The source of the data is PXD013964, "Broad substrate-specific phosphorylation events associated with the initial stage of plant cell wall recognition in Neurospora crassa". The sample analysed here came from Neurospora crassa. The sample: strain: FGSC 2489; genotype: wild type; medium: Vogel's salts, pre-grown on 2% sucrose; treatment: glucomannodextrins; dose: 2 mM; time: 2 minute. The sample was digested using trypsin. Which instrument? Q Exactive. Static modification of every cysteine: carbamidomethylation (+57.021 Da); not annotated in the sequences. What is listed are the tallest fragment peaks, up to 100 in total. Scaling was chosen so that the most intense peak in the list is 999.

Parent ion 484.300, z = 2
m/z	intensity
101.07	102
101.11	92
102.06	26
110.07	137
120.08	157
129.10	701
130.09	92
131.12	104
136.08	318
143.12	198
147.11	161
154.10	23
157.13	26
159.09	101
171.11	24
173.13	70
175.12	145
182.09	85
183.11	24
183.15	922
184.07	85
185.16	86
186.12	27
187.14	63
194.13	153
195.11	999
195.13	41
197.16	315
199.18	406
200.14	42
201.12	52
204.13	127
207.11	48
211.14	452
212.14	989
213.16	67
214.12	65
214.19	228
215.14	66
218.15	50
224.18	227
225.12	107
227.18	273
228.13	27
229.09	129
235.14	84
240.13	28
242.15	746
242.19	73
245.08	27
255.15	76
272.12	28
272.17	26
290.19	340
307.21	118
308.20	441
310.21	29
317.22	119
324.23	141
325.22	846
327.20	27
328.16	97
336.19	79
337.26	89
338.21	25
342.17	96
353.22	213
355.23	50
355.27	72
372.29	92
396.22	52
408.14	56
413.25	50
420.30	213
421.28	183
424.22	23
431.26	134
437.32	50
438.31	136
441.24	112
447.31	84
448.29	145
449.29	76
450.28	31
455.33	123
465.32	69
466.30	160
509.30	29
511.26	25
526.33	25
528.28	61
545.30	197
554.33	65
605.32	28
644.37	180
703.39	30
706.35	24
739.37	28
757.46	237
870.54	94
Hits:
1) PLLVNNLGK	firm
PTMs: none; Formula: C44H78N12O12; Matched intensity: 25%; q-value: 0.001; From protein: LsmAD domain-containing protein (NCU05400, Q1K8R9); Observed mass: 966.585 Da; Residues the ladder does not order: none
Matched peaks: Imm-K 101.11; y1-H2O 129.10; y1-NH3 130.09; y1 147.11; a2 183.15; y2-H2O 186.12; y2 204.13; b2 211.14; y3 317.22; b3 324.23; y4-H2O 413.25; y4 431.26; y5-NH3 528.28; y5 545.30; y6 644.37; y7 757.46; y8 870.54